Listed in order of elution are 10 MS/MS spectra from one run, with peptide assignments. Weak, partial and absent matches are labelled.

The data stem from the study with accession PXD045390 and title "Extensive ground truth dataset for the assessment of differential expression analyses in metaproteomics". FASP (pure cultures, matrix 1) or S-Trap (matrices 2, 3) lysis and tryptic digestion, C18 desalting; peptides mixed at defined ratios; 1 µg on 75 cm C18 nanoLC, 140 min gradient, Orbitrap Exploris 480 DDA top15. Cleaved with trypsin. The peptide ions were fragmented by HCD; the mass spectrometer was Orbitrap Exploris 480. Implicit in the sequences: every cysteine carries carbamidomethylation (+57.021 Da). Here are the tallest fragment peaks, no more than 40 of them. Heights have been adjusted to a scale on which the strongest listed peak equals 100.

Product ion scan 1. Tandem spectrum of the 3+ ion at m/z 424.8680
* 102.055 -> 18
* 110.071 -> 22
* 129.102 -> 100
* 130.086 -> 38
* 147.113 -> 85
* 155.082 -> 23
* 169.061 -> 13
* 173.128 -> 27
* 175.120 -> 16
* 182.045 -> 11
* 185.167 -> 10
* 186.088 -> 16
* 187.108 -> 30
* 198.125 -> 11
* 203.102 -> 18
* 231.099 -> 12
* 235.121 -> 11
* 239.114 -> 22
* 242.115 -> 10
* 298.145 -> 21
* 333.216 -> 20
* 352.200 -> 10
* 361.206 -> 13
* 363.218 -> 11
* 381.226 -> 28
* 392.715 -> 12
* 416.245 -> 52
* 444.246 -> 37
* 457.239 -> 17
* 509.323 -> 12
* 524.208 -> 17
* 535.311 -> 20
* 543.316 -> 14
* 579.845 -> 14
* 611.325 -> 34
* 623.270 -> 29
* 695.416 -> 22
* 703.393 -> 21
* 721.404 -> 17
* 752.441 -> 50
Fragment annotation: no ion series assigned
Best hit: no peptide assigned
Observed mass: 1271.582 Da

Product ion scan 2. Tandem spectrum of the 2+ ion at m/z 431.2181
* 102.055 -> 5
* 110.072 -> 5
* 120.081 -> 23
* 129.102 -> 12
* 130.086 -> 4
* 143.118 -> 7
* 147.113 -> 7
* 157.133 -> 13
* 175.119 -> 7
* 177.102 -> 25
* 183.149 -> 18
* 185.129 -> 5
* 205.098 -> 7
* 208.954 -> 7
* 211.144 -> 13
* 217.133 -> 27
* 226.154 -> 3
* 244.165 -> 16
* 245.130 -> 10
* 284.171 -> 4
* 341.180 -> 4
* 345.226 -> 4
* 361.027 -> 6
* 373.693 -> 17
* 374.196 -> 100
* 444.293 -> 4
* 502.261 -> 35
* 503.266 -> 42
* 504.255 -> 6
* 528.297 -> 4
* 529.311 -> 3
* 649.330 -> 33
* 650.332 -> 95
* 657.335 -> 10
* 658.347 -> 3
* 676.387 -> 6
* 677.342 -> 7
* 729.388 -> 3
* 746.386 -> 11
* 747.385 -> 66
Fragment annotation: y1 147.113 | y2 284.171 | y4 528.297 | y5 657.335 | b2 205.098 | y1-H2O 129.102 | y1-NH3 130.086 | a2 177.102 | immonium E 102.055 | immonium H 110.072 | immonium F 120.081
Best hit: GFELMHK
Est. probability: 0.50
Alternatives: nothing close
Observed mass: 860.422 Da

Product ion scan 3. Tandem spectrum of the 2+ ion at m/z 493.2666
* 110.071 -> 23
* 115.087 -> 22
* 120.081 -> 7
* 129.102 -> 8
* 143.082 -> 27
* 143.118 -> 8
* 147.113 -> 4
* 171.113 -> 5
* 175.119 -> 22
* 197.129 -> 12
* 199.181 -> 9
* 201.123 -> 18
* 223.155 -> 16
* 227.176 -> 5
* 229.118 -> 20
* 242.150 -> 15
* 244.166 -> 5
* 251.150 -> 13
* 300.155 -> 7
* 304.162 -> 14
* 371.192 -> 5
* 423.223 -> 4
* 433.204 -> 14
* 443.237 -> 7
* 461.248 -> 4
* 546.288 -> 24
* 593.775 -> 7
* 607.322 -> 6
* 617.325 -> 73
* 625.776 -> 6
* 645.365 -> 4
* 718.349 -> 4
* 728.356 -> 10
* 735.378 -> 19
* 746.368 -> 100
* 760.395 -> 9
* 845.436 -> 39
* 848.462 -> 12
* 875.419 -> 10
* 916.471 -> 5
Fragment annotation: y1 175.119 | y5 607.322 | y5++ 304.162 | y6 735.378 | y7 848.462 | b2 251.150 | y6-NH3 718.349 | a2 223.155 | immonium H 110.071 | immonium F 120.081
Best hit: HLQGFIDR
Est. probability: 0.75
Alternatives: nothing close
Observed mass: 984.519 Da
Likely co-fragmented peptide: AAVEALEER, 2+, precursor 494.26. Ions: b2 143.082 | b3 242.150 | b4 371.192 | y3 433.204 | y4 546.288 | y5 617.325 | y6 746.368 | y7 845.436 | y8 916.471

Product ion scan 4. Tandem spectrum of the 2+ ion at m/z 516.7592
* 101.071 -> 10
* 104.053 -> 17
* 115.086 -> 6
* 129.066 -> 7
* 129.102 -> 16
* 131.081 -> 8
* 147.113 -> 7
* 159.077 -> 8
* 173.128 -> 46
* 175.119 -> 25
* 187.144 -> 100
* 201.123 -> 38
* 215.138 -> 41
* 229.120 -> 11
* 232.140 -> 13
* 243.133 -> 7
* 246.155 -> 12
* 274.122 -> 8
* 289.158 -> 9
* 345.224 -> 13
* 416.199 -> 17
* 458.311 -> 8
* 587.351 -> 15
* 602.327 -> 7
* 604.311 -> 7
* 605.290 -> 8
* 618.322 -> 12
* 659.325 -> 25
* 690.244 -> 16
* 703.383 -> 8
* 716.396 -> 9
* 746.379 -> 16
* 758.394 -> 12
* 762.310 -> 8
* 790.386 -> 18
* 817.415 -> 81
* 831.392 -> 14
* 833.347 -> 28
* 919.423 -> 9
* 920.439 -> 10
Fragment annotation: y1 175.119 | y2 246.155 | y7 790.386 | y8 919.423 | b2 243.133 | a2 215.138
Best hit: IECAEALAR
Est. probability: 0.65
Alternatives: nothing close
Observed mass: 1031.504 Da
Likely co-fragmented peptide: GGDSEEIIGR, 2+, precursor 516.75. Ions: y2 232.140 | y3 345.224 | y4 458.311 | y5 587.351 | y6 716.396

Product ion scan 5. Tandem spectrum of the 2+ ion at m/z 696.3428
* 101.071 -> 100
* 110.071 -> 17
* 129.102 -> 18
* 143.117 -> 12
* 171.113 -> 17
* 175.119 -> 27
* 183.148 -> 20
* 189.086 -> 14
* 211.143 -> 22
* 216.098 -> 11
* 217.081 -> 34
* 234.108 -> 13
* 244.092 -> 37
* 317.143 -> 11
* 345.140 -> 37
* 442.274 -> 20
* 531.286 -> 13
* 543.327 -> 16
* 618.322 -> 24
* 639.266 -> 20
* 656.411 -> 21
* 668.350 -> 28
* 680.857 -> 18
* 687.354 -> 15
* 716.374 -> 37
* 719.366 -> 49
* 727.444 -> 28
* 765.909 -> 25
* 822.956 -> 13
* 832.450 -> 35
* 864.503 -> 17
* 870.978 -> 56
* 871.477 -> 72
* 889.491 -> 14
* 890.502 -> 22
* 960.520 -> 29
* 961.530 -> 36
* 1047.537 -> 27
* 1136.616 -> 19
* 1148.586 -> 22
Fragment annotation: y1 175.119 | y8 960.520 | b3 216.098 | b4 317.143 | a2 101.071
Best hit: AGSTDGM(ox)RRTAPR
Est. probability: 0.30
Alternatives: AVAAAM(ox)DAAAAMRR (0.05)
Observed mass: 1390.671 Da

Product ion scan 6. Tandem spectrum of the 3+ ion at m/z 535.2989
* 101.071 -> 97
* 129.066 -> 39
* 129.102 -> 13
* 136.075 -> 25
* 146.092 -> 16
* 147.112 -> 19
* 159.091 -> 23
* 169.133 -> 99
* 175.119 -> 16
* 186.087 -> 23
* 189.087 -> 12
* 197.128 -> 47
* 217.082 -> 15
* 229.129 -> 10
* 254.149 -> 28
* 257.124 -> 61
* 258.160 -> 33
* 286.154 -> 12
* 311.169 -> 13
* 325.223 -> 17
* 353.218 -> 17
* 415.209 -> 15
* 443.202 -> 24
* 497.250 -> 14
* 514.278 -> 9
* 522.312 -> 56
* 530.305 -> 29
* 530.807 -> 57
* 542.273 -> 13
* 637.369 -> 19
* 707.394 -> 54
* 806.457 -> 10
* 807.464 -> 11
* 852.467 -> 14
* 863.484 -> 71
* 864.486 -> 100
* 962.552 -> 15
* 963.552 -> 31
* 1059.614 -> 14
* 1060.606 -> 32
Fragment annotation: no ion series assigned
Best hit: not identified
Observed mass: 1602.875 Da
Seems to contain ions of: AGQWVPVGVGQPHLR, 3+, precursor 534.29. Ions: b2 129.066 | y1 175.119 | b3 257.124 | b4 443.202 | y4 522.312 | b5 542.273 | y6 707.394 | y8 863.484 | y9 962.552

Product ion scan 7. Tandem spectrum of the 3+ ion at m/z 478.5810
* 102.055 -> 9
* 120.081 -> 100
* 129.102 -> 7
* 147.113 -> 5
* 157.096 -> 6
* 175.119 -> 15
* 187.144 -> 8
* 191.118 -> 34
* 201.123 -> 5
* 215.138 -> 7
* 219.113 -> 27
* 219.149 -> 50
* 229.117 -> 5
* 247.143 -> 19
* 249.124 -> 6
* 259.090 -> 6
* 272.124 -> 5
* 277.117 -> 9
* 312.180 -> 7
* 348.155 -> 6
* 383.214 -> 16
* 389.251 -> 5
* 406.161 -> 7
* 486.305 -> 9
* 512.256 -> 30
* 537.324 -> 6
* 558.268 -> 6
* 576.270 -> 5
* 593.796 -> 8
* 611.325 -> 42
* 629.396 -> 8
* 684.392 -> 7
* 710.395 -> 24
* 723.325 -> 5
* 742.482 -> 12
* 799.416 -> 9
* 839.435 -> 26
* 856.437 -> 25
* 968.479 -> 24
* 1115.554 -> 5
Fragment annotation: no ion series assigned
Best hit: unassigned
Observed mass: 1432.721 Da
Seems to contain ions of: VFAFEEVVEAHR, 3+, precursor 478.24. Ions: y1 175.119 | b2 247.143 | y2 312.180 | y3 383.214 | y4 512.256 | y5 611.325 | y6 710.395 | y7 839.435 | y8 968.479 | y9 1115.554

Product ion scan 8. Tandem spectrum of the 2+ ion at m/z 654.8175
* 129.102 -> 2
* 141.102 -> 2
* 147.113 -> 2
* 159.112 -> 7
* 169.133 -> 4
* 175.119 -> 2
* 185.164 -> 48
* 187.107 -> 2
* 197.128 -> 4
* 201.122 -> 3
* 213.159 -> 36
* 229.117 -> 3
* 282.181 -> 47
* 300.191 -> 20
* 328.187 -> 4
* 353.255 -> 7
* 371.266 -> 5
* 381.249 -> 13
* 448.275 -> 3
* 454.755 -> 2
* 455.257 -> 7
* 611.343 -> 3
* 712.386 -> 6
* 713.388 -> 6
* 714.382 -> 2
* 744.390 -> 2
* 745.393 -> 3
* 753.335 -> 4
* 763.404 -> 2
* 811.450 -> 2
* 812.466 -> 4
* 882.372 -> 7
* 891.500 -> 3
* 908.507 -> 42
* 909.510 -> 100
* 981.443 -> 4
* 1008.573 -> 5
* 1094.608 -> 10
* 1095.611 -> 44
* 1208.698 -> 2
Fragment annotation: y1 175.119 | y6 753.335 | y7 882.372 | y8 981.443 | b2 229.117 | b3 328.187 | a2 201.122 | a3 300.191
Best hit: LDVVEGMQFDR
Est. probability: 0.60
Alternatives: nothing close
Observed mass: 1307.620 Da
Likely co-fragmented peptide: VLSVPVTYTSLK, 2+, precursor 653.88. Ions: y1 147.113 | b2 213.159 | y4 448.275 | y5 611.343 | y6 712.386 | y7 811.450 | y8 908.507 | y10 1094.608

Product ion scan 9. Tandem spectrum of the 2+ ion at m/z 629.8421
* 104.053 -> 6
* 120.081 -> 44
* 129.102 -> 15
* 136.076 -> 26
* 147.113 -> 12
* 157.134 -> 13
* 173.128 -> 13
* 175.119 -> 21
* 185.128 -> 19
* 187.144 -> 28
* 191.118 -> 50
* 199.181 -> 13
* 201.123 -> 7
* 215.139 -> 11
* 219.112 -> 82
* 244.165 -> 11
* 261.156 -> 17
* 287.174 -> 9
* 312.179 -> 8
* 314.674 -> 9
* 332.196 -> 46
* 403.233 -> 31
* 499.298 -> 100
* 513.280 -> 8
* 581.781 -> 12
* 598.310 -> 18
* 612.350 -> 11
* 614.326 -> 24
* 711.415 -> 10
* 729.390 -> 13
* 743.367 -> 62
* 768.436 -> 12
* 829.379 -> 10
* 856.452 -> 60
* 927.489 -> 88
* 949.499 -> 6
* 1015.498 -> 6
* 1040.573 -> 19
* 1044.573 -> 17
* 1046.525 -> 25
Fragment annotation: y1 175.119 | y4 499.298 | y5 614.326 | y6 743.367 | y7 856.452 | y8 927.489 | y9 1040.573 | b2 219.112 | b3 332.196 | b4 403.233 | a2 191.118 | internal IA-CO 157.134 | internal IA 185.128 | immonium F 120.081
Best hit: AFIAIEDPNIR
Est. probability: 0.99
Alternatives: nothing close
Precursor error: -1.7 ppm
Observed mass: 1257.670 Da

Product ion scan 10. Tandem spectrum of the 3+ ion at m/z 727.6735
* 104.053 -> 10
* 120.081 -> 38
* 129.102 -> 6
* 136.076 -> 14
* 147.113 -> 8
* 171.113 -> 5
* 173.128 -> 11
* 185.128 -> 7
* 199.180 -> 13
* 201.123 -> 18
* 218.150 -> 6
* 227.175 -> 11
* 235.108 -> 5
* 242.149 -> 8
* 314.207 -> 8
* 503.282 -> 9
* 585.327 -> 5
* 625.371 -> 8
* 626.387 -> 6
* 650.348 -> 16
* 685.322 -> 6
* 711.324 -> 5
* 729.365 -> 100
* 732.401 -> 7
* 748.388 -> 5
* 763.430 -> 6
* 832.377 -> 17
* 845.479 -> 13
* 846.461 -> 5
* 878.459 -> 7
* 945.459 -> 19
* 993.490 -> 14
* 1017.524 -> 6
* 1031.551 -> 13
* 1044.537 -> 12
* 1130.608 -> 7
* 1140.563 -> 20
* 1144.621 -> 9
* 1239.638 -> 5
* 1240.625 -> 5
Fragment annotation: no ion series assigned
Best hit: unknown
Observed mass: 2179.999 Da